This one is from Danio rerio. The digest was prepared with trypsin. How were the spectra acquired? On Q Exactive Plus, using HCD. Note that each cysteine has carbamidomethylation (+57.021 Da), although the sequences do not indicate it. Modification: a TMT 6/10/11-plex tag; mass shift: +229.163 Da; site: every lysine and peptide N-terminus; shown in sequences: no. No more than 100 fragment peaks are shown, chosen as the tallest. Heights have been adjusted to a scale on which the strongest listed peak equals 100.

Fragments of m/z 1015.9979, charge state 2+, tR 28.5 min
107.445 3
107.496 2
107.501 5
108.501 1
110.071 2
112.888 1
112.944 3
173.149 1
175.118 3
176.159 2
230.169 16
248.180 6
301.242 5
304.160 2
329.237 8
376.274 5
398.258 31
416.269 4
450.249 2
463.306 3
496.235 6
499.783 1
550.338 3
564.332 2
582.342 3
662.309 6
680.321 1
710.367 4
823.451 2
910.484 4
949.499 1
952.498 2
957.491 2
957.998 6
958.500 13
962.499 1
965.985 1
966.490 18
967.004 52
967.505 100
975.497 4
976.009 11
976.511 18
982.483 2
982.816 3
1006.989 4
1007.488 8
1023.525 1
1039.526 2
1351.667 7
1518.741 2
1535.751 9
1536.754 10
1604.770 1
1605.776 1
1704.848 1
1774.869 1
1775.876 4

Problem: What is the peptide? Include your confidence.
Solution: VS[+79.9663]PSPSQESLCSSK - firm, 99%

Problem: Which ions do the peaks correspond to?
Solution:
376.274 → y1
463.306 → y2
550.338 → y3
710.367 → y4
823.451 → y5
910.484 → y6
1039.526 → y7
1351.667 → y10
1535.751 → y12
329.237 → b1
496.235 → b2
680.321 → b4
1604.770 → y13-H3PO4
398.258 → b2-H3PO4
582.342 → b4-H3PO4
662.309 → b4-H2O
1023.525 → b8-H3PO4
301.242 → a1
967.004 → precursor-H3PO4²⁺
1006.989 → precursor-H2O²⁺
1007.488 → precursor-NH3²⁺
230.169 → intact tag
967.505 → precursor-H3PO4²⁺ iso1
1536.754 → y12 iso1
1605.776 → y13-H3PO4 iso1